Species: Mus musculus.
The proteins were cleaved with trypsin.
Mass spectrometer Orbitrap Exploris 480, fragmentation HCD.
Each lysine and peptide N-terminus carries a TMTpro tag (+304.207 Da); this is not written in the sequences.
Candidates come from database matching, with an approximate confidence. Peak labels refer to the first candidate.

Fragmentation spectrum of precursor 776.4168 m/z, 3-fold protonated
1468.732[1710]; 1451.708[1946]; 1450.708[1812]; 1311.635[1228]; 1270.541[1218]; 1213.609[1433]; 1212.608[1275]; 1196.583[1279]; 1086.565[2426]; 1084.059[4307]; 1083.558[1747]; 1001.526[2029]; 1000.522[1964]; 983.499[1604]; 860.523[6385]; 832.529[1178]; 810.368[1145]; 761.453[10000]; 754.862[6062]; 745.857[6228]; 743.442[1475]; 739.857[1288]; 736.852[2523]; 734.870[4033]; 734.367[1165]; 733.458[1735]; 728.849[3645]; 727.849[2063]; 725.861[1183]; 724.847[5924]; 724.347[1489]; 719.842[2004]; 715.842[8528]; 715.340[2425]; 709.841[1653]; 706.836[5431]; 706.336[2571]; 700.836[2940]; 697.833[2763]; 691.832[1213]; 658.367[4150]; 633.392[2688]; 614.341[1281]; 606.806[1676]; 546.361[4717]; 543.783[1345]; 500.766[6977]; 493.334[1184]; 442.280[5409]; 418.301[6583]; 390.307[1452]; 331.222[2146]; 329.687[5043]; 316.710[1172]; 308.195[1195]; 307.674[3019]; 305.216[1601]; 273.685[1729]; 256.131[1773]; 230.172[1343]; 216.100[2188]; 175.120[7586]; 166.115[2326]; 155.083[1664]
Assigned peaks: 175.120 -> y1+ +R; 331.222 -> y2+ +R; 166.115 -> y2++; 658.367 -> y5+ +TPE; 329.687 -> y5++; 1000.522 -> y9+; 500.766 -> y9++; 1212.608 -> y11+ +PD; 606.806 -> y11++; 734.367 -> y14++ +PGT; 418.301 -> b1+ +L; 546.361 -> b2+ +Q; 633.392 -> b3+ +S; 761.453 -> b4+ +Q; 860.523 -> b5+ +V; 983.499 -> y9-NH3+; 1450.708 -> y14-NH3+; 725.861 -> y14-NH3++; 743.442 -> b4-H2O+; 390.307 -> a1+; 733.458 -> a4+; 832.529 -> a5+; 256.131 -> int PGT; 305.216 -> cleaved tag; 1001.526 -> y9+ M+1; 1213.609 -> y11+ M+1; 1451.708 -> y14-NH3+ M+1
Match: LQSQVPGTPDAGVDTPERR, 99%
Modifications: only the fixed ones | Chemical formula: C92[13C]7H164N28[15N]2O34 | Mass error: +3.6 ppm | Matched intensity: 46% | Backbone bonds with an ion: 10 of 18 | From protein: Zinc finger CCCH-type with G patch domain-containing protein (Zgpat, Q8VDM1) | Protein's organism: Mus musculus | Measured neutral mass: 2326.229 Da | Order not fixed by the main ion series: P6-T8, P9-D10, A11-D14, T15-E17